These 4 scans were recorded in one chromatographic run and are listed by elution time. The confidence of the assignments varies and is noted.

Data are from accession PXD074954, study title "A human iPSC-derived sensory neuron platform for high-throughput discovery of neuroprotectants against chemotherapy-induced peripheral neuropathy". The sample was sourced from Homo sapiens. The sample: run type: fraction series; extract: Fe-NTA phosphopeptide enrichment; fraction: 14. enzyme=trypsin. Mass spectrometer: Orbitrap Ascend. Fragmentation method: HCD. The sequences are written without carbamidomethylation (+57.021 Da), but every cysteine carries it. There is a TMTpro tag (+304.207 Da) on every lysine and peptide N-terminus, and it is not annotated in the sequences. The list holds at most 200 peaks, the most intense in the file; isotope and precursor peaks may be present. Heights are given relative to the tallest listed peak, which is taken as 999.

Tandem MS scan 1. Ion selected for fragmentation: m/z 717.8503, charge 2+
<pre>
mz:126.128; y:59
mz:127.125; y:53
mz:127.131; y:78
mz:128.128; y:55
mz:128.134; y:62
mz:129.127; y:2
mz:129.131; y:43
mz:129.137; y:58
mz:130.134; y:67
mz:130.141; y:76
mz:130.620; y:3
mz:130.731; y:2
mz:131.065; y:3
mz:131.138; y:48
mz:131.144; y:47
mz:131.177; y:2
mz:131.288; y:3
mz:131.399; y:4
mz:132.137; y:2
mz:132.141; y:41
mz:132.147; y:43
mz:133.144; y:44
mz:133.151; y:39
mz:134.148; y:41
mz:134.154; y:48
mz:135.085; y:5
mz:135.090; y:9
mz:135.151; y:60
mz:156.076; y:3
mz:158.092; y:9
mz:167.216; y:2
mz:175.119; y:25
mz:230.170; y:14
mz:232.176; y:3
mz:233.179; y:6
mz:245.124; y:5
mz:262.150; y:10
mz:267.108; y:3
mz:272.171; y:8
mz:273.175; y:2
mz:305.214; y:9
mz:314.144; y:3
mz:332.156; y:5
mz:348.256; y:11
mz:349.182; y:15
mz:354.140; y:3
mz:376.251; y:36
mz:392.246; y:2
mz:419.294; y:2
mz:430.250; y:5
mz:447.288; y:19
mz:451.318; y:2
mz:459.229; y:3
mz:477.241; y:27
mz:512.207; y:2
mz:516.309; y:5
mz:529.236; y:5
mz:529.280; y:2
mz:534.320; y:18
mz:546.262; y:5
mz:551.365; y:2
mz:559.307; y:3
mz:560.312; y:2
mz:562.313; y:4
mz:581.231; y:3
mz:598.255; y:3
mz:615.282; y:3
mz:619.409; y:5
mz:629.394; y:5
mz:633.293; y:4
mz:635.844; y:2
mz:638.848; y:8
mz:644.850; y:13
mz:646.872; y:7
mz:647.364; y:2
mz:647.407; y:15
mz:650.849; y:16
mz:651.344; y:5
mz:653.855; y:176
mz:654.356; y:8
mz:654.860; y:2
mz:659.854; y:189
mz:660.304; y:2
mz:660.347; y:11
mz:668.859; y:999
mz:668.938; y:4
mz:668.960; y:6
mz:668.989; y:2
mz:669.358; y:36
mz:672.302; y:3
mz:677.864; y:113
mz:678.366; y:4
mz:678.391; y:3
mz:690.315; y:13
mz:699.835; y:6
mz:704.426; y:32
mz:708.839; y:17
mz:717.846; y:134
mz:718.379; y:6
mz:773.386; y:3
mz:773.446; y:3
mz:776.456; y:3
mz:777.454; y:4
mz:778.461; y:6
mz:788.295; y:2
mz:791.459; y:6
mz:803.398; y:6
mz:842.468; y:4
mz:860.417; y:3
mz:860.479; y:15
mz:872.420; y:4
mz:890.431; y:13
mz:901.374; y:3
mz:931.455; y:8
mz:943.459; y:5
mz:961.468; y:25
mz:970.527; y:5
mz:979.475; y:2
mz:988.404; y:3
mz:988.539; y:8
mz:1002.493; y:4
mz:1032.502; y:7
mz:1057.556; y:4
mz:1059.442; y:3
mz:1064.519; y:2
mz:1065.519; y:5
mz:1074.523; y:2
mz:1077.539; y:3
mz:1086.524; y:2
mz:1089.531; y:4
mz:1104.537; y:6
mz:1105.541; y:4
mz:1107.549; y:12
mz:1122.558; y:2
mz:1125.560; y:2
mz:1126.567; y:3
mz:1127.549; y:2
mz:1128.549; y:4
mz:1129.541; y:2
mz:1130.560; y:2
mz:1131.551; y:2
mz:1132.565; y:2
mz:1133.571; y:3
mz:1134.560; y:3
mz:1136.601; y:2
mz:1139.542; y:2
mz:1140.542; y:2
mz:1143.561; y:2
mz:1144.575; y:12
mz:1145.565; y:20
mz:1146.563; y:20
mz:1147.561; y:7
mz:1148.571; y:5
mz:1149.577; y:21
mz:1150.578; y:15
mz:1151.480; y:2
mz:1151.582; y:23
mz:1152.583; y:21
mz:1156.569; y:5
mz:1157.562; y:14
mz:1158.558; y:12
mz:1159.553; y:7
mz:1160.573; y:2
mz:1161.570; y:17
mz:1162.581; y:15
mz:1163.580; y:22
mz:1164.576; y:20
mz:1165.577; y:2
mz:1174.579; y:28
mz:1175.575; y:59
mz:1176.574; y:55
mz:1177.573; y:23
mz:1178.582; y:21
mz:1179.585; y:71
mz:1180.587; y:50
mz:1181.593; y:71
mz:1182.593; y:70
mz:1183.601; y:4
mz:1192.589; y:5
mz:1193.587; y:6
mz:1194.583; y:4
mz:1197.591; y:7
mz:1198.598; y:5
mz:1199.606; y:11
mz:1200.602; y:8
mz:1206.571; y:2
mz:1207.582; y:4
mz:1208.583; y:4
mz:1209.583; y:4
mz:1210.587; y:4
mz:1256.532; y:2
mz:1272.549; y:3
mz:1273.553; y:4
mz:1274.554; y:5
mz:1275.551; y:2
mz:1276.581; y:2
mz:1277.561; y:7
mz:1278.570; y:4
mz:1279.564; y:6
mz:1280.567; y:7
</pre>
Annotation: 126.128 (reporter ion) | 127.125 (reporter ion) | 127.131 (reporter ion) | 128.128 (reporter ion) | 128.134 (reporter ion) | 129.127 (reporter ion) | 129.131 (reporter ion) | 129.137 (reporter ion) | 130.134 (reporter ion) | 130.141 (reporter ion) | 131.138 (reporter ion) | 131.144 (reporter ion) | 132.137 (reporter ion) | 132.141 (reporter ion) | 132.147 (reporter ion) | 133.144 (reporter ion) | 133.151 (reporter ion) | 134.148 (reporter ion) | 134.154 (reporter ion) | 135.151 (reporter ion) | 158.092 (y1-NH3) | 175.119 (y1) | 245.124 (y2-NH3) | 262.150 (y2) | 305.214 (cleaved tag) | 332.156 (y3-NH3) | 348.256 (a1) | 349.182 (y3) | 376.251 (b1) | 419.294 (a2) | 447.288 (b2) | 459.229 (y4-H2O) | 477.241 (y4) | 516.309 (b3-H2O) | 534.320 (b3) | 546.262 (y5-H3PO4) | 619.409 (a4) | 629.394 (b4-H2O) | 633.293 (y6-H3PO4) | 647.407 (b4) | 668.859 (precursor-H3PO4(2+)) | 690.315 (y7-H3PO4) | 704.426 (b5) | 708.839 (precursor-H2O(2+)) | 717.846 (precursor(2+)) | 773.446 (b6-H2O) | 788.295 (y7) | 791.459 (b6) | 803.398 (y8-H3PO4) | 860.479 (b7-H3PO4) | 890.431 (y9-H3PO4) | 901.374 (y8) | 961.468 (y10-H3PO4) | 988.404 (y9) | 988.539 (b8-H3PO4) | 1059.442 (y10)
Possible peptides:
#1 AASLGSS[Phospho]QSSR, 0.50
#2 AASLGS[Phospho]SQSSR, 0.45
The peaks do not settle the modification site.
Protein: Isoform 5 of Calpastatin (CAST, P20810-5)

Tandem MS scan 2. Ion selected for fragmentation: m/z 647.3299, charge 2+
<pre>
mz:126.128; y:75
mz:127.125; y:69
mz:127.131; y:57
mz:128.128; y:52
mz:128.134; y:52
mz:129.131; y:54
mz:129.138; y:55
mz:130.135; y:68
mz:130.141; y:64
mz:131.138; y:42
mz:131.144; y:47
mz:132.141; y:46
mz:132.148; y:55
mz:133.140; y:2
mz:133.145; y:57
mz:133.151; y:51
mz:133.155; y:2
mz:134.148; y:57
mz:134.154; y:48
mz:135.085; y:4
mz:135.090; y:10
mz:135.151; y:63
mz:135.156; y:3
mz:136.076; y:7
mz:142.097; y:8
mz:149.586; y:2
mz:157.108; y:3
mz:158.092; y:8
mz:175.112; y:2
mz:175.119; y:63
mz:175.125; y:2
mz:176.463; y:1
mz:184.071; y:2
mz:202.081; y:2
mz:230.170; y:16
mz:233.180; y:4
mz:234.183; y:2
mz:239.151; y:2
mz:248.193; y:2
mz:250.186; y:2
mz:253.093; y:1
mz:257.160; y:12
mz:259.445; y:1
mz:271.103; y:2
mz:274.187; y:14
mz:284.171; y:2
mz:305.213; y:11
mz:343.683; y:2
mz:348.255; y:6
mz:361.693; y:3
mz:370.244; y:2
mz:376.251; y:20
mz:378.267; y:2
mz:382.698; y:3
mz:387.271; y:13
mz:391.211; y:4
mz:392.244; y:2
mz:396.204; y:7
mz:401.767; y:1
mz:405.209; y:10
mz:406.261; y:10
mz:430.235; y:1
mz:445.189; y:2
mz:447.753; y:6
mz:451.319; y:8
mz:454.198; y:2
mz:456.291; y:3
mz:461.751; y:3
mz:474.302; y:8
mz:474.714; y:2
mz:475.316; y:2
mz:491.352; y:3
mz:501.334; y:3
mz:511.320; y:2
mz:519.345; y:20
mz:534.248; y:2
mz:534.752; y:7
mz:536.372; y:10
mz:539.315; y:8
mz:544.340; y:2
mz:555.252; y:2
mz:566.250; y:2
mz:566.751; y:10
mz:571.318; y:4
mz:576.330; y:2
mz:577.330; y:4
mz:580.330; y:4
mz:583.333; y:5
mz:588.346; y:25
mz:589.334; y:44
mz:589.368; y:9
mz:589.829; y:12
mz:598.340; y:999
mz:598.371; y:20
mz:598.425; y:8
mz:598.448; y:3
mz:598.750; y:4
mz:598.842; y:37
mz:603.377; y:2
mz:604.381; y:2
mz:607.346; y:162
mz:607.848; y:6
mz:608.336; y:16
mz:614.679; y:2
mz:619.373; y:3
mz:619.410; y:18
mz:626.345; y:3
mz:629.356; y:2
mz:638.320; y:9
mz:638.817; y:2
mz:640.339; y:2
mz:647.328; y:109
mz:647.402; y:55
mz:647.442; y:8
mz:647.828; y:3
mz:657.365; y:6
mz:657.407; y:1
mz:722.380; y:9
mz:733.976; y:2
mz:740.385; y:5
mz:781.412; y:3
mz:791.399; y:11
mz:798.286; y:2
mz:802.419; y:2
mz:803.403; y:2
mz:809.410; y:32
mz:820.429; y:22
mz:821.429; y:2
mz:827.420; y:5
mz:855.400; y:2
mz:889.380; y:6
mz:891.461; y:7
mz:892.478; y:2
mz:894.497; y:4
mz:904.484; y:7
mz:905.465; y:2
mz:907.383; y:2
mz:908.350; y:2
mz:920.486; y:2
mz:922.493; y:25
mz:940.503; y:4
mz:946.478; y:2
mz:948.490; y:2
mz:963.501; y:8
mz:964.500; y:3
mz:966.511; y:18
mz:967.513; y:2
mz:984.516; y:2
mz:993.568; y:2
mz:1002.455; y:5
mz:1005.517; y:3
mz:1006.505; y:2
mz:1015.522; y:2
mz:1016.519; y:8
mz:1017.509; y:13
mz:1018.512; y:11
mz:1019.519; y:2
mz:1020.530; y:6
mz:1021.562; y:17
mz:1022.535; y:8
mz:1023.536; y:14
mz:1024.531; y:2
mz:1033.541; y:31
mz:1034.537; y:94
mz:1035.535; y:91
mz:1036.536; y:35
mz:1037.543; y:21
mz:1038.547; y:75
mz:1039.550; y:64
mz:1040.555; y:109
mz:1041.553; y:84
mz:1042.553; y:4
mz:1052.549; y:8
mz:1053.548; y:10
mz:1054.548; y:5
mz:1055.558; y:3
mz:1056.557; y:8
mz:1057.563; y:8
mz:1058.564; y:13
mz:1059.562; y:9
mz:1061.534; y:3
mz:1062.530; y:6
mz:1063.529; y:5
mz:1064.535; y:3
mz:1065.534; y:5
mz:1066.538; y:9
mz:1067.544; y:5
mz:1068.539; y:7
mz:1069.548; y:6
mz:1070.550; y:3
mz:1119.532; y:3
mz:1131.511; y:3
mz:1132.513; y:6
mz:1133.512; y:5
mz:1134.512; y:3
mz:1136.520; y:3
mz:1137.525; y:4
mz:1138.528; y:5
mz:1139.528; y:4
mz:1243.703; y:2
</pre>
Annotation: 126.128 (reporter ion) | 127.125 (reporter ion) | 127.131 (reporter ion) | 128.128 (reporter ion) | 128.134 (reporter ion) | 129.131 (reporter ion) | 129.138 (reporter ion) | 130.135 (reporter ion) | 130.141 (reporter ion) | 131.138 (reporter ion) | 131.144 (reporter ion) | 132.141 (reporter ion) | 132.148 (reporter ion) | 133.140 (reporter ion) | 133.145 (reporter ion) | 133.151 (reporter ion) | 133.155 (reporter ion) | 134.148 (reporter ion) | 134.154 (reporter ion) | 135.151 (reporter ion) | 135.156 (reporter ion) | 136.076 (Imm-Y) | 157.108 (y1-H2O) | 158.092 (y1-NH3) | 175.119 (y1) | 184.071 (internal NS-H2O) | 202.081 (internal NS) | 257.160 (y2-NH3) | 274.187 (y2) | 305.213 (cleaved tag) | 348.255 (a1) | 370.244 (y3-NH3) | 376.251 (b1) | 387.271 (y3) | 456.291 (y4-H2O) | 474.302 (y4) | 511.320 (a2) | 539.315 (b2) | 571.318 (y5-NH3) | 588.346 (y5) | 598.340 (precursor-H3PO4(2+)) | 608.336 (b3-H3PO4) | 638.320 (precursor-H2O(2+)) | 638.817 (precursor-H2O(2+) iso1) | 647.328 (precursor(2+)) | 647.828 (precursor(2+) iso1) | 657.365 (y6-H3PO4) | 722.380 (b4-H3PO4) | 809.410 (b5-H3PO4) | 820.429 (y7-H3PO4) | 821.429 (y7-H3PO4 iso1) | 889.380 (b5-H2O) | 907.383 (b5) | 922.493 (b6-H3PO4) | 1002.455 (b6-H2O) | 1021.562 (b7-H3PO4) | 1119.532 (b7)
Possible peptides:
#1 AYS[Phospho]NSIVR, 0.98
Calculated monoisotopic mass: 1292.6451 Da | Cleavages seen: 7 of 7 | Protein: WD repeat-containing protein 13 (WDR13, Q9H1Z4)

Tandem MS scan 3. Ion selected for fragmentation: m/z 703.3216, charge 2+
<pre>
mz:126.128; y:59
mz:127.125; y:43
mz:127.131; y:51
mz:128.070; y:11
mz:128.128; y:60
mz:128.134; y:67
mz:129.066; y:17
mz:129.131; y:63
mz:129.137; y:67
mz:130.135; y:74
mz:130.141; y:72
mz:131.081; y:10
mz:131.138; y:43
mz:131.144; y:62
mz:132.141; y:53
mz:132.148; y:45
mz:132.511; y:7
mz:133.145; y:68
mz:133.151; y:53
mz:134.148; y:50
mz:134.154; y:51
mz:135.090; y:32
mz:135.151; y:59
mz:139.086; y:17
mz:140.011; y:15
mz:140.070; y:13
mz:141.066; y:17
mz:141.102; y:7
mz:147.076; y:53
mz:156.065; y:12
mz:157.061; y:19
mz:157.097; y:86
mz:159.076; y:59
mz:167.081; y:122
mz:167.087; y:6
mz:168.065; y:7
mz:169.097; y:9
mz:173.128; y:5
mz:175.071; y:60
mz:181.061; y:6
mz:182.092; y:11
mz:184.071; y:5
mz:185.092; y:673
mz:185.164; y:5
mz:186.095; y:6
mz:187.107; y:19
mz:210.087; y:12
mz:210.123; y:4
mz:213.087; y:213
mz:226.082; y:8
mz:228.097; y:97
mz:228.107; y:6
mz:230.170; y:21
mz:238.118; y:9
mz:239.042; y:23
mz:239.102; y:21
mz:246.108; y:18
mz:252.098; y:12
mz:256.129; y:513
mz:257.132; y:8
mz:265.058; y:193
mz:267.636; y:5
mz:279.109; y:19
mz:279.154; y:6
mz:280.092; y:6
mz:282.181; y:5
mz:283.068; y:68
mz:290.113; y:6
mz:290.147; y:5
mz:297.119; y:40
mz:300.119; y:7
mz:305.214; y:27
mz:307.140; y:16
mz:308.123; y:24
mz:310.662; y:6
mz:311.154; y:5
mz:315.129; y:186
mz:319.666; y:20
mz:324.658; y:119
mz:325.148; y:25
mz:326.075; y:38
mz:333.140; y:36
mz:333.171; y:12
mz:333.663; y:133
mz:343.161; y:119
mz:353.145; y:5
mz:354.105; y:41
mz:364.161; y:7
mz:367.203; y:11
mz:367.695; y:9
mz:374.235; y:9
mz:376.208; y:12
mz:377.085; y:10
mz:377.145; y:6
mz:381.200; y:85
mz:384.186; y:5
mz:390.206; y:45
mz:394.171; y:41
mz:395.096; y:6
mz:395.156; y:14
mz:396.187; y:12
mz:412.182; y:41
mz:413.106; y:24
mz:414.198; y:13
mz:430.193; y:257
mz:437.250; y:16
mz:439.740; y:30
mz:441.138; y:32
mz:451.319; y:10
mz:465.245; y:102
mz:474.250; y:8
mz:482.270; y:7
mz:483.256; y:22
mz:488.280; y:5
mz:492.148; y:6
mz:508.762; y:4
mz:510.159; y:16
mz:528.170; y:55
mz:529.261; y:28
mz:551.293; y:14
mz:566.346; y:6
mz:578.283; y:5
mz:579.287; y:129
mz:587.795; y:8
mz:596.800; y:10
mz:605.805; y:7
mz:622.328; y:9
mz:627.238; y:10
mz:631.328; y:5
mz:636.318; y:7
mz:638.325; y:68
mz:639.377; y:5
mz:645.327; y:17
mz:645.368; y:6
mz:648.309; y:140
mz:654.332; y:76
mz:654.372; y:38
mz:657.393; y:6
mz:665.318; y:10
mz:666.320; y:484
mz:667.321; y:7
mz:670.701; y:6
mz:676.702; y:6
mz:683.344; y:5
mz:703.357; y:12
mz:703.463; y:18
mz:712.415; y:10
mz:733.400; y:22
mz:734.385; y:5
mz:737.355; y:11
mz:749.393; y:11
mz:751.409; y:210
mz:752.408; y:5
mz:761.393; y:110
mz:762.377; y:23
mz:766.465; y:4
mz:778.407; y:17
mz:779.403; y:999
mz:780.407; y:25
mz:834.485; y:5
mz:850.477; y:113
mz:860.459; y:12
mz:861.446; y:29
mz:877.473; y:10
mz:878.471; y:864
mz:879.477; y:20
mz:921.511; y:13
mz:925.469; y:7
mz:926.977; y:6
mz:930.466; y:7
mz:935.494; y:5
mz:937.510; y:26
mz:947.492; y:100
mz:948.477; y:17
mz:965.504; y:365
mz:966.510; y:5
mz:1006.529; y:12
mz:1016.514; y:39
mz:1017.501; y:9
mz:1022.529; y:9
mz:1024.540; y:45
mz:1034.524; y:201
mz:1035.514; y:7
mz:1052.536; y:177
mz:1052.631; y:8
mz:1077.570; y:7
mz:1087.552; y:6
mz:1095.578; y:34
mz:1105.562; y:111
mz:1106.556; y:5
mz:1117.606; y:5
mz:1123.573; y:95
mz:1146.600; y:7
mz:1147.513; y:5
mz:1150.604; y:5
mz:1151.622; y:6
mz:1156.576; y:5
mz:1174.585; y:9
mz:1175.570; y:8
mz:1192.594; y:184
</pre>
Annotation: 126.128 (reporter ion) | 127.125 (reporter ion) | 127.131 (reporter ion) | 128.128 (reporter ion) | 128.134 (reporter ion) | 129.131 (reporter ion) | 129.137 (reporter ion) | 130.135 (reporter ion) | 130.141 (reporter ion) | 131.081 (internal SA-CO) | 131.138 (reporter ion) | 131.144 (reporter ion) | 132.141 (reporter ion) | 132.148 (reporter ion) | 133.145 (reporter ion) | 133.151 (reporter ion) | 134.148 (reporter ion) | 134.154 (reporter ion) | 135.151 (reporter ion) | 141.066 (internal SA-H2O) | 147.076 (internal SS-CO) | 157.061 (internal SS-H2O) | 159.076 (internal SA) | 169.097 (internal VS-H2O) | 175.071 (internal SS) | 185.092 (y2-H3PO4) | 186.095 (y2-H3PO4 iso1) | 187.107 (internal VS) | 228.097 (internal SSA-H2O) | 239.042 (internal AS[Phospho]) | 246.108 (internal SSA) | 256.129 (y3-H3PO4) | 257.132 (y3-H3PO4 iso1) | 265.058 (y2-H2O) | 283.068 (y2) | 305.214 (cleaved tag) | 326.075 (internal SAS[Phospho]) | 343.161 (y4-H3PO4) | 354.105 (y3) | 413.106 (internal SSAS[Phospho]) | 430.193 (y5-H3PO4) | 437.250 (a1) | 441.138 (y4) | 465.245 (b1) | 510.159 (y5-H2O) | 528.170 (y5) | 529.261 (y6-H3PO4) | 551.293 (a2) | 579.287 (b2) | 627.238 (y6) | 638.325 (a3) | 648.309 (b3-H2O) | 654.332 (precursor-H3PO4(2+)) | 666.320 (b3) | 667.321 (b3 iso1) | 751.409 (a4) | 752.408 (a4 iso1) | 761.393 (b4-H2O) | 762.377 (b4-NH3) | 779.403 (b4) | 780.407 (b4 iso1) | 850.477 (a5) | 860.459 (b5-H2O) | 861.446 (b5-NH3) | 878.471 (b5) | 879.477 (b5 iso1) | 937.510 (a6) | 947.492 (b6-H2O) | 948.477 (b6-NH3) | 965.504 (b6) | 966.510 (b6 iso1) | 1024.540 (a7) | 1034.524 (b7-H2O) | 1035.514 (b7-NH3) | 1052.536 (b7) | 1095.578 (a8) | 1105.562 (b8-H2O) | 1106.556 (b8-H2O iso1) | 1123.573 (b8) | 1192.594 (b9-H3PO4)
Possible peptides:
#1 CNSLVSSAS[Phospho]P, 0.99
Calculated monoisotopic mass: 1404.6281 Da | Cleavages seen: 8 of 9 | Protein: Coiled-coil domain-containing protein 138 (CCDC138, Q96M89)

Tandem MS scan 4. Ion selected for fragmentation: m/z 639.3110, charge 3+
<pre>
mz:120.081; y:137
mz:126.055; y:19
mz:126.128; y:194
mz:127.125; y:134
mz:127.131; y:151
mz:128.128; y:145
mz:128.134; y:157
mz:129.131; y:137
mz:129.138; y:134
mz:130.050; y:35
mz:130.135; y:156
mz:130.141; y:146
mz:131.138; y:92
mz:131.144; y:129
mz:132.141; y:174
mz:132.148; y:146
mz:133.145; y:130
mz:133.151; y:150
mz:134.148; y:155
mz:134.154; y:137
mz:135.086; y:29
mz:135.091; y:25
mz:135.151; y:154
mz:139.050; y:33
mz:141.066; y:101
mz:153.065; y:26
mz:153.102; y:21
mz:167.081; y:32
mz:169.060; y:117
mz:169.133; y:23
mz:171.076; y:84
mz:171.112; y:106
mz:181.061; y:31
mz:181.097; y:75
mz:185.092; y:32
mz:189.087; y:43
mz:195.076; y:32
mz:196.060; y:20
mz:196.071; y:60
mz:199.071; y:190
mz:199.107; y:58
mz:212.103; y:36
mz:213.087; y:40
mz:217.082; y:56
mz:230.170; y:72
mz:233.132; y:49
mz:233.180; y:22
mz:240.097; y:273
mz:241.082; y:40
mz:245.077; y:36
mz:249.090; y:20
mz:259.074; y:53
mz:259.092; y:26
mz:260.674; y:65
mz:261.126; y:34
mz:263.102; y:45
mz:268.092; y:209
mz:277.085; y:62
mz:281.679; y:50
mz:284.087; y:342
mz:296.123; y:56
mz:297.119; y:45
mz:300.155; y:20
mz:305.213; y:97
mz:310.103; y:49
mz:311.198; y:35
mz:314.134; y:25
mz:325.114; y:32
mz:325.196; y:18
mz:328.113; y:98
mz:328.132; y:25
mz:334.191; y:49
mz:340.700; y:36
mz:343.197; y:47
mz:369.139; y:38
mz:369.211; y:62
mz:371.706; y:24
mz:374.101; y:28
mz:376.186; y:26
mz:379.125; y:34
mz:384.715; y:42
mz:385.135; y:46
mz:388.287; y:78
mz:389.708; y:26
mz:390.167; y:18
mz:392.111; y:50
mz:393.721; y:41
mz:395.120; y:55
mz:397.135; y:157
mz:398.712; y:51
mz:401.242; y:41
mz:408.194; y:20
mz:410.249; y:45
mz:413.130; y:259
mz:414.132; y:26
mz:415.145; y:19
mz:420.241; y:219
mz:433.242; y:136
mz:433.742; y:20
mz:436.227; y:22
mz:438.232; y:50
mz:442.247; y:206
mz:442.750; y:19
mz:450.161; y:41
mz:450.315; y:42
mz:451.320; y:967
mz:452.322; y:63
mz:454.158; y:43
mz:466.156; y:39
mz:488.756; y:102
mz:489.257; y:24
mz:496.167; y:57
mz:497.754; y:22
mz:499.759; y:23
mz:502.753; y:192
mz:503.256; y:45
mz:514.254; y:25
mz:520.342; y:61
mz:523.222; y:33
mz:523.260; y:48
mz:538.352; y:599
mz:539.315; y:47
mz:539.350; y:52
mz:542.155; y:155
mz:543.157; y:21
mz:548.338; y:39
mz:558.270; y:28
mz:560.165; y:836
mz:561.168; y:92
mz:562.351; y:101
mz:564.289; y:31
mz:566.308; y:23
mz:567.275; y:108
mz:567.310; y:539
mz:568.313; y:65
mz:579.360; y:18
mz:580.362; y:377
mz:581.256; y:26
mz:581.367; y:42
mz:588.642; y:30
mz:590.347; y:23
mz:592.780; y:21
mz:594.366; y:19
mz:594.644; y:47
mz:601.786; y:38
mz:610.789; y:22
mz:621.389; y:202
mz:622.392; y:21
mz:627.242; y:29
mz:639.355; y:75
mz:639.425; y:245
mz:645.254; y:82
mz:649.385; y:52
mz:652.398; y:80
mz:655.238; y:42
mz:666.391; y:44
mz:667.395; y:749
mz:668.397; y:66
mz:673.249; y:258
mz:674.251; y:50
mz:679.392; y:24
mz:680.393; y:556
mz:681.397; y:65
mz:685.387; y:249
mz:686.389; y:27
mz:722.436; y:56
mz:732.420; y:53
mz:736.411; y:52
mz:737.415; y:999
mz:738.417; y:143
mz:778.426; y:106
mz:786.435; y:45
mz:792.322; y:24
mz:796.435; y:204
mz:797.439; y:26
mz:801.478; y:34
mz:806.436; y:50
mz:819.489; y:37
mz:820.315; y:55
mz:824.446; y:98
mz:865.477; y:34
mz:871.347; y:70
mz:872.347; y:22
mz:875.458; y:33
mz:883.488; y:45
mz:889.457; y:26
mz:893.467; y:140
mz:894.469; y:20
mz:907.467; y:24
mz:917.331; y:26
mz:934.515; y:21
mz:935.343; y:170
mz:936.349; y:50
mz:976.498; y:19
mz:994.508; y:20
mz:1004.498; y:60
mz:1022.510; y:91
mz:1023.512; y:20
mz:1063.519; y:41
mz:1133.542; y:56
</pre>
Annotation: 120.081 (Imm-F) | 126.128 (reporter ion) | 127.125 (reporter ion) | 127.131 (reporter ion) | 128.128 (reporter ion) | 128.134 (reporter ion) | 129.131 (reporter ion) | 129.138 (reporter ion) | 130.135 (reporter ion) | 130.141 (reporter ion) | 131.138 (reporter ion) | 131.144 (reporter ion) | 132.141 (reporter ion) | 132.148 (reporter ion) | 133.145 (reporter ion) | 133.151 (reporter ion) | 134.148 (reporter ion) | 134.154 (reporter ion) | 135.151 (reporter ion) | 171.112 (internal LG) | 189.087 (internal ES-CO) | 199.071 (internal ES-H2O) | 217.082 (internal ES) | 241.082 (internal EE-H2O) | 259.092 (internal EE) | 281.679 (y2-H2O(2+)) | 305.213 (cleaved tag) | 325.196 (y3-H2O(2+)) | 420.241 (b1) | 451.320 (y1) | 452.322 (y1 iso1) | 497.754 (y6-H3PO4(2+)) | 539.315 (a2) | 562.351 (y2-H2O) | 567.310 (b2) | 568.313 (b2 iso1) | 580.362 (y2) | 581.256 (y7-H2O(2+)) | 581.367 (y2 iso1) | 649.385 (y3-H2O) | 652.398 (a3) | 667.395 (y3) | 668.397 (y3 iso1) | 680.393 (b3) | 681.397 (b3 iso1) | 737.415 (b4) | 738.417 (b4 iso1) | 778.426 (y4-H2O) | 796.435 (y4) | 797.439 (y4 iso1) | 806.436 (b5-H2O) | 824.446 (b5) | 893.467 (b6-H3PO4) | 894.469 (b6-H3PO4 iso1) | 907.467 (y5-H2O) | 994.508 (y6-H3PO4) | 1022.510 (b7-H3PO4) | 1023.512 (b7-H3PO4 iso1)
Possible peptides:
#1 DFLGSS[Phospho]EESEK, 0.95
Calculated monoisotopic mass: 1914.9109 Da | Cleavages seen: 9 of 10 | Protein: Lethal(2) giant larvae protein homolog 1 (LLGL1, Q15334)